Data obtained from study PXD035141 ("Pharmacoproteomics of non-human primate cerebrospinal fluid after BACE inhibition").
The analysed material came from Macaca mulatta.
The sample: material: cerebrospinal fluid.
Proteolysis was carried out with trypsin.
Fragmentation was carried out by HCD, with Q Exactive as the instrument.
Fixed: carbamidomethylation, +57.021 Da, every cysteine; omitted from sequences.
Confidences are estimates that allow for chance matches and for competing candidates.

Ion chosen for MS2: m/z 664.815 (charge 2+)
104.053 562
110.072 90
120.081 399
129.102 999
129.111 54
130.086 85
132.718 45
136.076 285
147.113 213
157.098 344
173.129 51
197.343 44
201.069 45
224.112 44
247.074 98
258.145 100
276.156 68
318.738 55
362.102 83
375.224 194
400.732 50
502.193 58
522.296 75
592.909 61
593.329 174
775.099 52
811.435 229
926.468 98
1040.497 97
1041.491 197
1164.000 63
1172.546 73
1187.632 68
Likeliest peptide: GVMDN(deam)FAAFVEK, 99%
Calculated monoisotopic mass: 1327.6118 Da
Share of listed intensity explained: 77%
Backbone bonds with an ion: 9 of 11
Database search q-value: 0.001
Observed mass: 1327.615 Da
Residues whose order the peaks leave open: G1-V2, F6-A7
Fragment assignments: [(104.053, "imm. M"), (120.081, "imm. F"), (129.102, "a2"), (130.086, "y1-NH3"), (147.113, "y1"), (157.098, "b2"), (247.074, "internal MD"), (258.145, "y2-H2O"), (276.156, "y2"), (362.102, "internal MDN(deam)"), (375.224, "y3"), (522.296, "y4"), (593.329, "y5"), (811.435, "y7"), (926.468, "y8"), (1041.491, "y9"), (1172.546, "y10")]